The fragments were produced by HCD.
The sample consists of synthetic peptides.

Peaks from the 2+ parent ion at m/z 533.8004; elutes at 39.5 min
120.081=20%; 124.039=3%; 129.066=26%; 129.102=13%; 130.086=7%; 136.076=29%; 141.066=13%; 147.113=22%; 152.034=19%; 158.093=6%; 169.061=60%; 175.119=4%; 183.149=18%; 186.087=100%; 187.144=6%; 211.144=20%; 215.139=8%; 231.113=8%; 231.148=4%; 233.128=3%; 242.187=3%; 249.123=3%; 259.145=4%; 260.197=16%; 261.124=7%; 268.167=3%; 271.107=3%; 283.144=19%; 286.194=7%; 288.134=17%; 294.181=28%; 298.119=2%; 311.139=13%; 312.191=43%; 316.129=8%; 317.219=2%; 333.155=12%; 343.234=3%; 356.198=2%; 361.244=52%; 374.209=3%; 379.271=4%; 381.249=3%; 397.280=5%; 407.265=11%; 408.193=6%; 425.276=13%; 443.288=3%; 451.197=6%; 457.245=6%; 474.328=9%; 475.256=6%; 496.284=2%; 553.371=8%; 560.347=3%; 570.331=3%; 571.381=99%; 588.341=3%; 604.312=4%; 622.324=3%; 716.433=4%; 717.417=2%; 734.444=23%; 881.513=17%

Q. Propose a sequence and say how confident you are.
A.
1. GQFYPITLK: 0.99

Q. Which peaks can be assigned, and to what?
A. 120.081 -> imm(F), 129.102 -> y1-H2O, 130.086 -> y1-NH3, 136.076 -> imm(Y), 147.113 -> y1, 158.093 -> a2, 169.061 -> b2-NH3, 183.149 -> int(PI-CO), 186.087 -> b2, 187.144 -> int(IT-CO), 211.144 -> int(PI), 215.139 -> int(IT), 233.128 -> int(YP-CO), 242.187 -> y2-H2O, 260.197 -> y2, 261.124 -> int(YP), 283.144 -> int(FY-CO), 286.194 -> y5 2+, 294.181 -> int(PIT-H2O), 311.139 -> int(FY), 312.191 -> int(PIT), 316.129 -> b3-NH3, 333.155 -> b3, 343.234 -> y3-H2O, 361.244 -> y3, 374.209 -> int(YPI), 408.193 -> int(FYP), 425.276 -> int(PITL), 474.328 -> y4, 475.256 -> int(YPIT), 496.284 -> y8-H2O 2+, 553.371 -> y5-H2O, 571.381 -> y5, 716.433 -> y6-H2O, 717.417 -> y6-NH3, 734.444 -> y6, 881.513 -> y7

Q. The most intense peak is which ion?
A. That peak, m/z 186.087, is b2: the first 2 residues (GQ), charge 1+.